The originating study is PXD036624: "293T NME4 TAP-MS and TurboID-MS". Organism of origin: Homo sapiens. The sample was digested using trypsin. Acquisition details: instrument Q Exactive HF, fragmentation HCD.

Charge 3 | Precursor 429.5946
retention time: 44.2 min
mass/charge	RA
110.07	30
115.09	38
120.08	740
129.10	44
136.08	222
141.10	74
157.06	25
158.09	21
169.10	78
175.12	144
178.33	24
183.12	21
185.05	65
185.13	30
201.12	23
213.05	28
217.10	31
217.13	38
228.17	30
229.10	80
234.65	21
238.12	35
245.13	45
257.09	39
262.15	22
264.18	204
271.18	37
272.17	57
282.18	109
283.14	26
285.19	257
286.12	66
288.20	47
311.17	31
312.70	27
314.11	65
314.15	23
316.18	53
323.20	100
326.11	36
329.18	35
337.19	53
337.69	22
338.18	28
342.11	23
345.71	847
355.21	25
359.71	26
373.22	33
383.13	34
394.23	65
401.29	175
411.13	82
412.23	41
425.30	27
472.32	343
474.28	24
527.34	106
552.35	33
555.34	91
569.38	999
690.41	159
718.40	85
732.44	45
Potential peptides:
  [+26.0157]-RKPFYPALIR, 0.65
Measured neutral mass: 1285.762 Da
Peak labels: {"y1": 175.12, "y2": 288.20, "y3": 401.29, "y4": 472.32, "y5": 569.38, "y5^2+": 285.19, "y6": 732.44, "b1": 183.12, "b4": 555.34, "b5": 718.40, "b5^2+": 359.71, "y1-NH3": 158.09, "y2-NH3": 271.18, "y5-NH3": 552.35, "a4": 527.34, "a5": 690.41, "PA-CO internal": 141.10, "PA internal": 169.10, "AL internal": 185.13, "PF-CO internal": 217.13, "PF internal": 245.13, "PAL internal": 282.18, "KPF internal": 373.22, "imm F": 120.08, "imm Y": 136.08}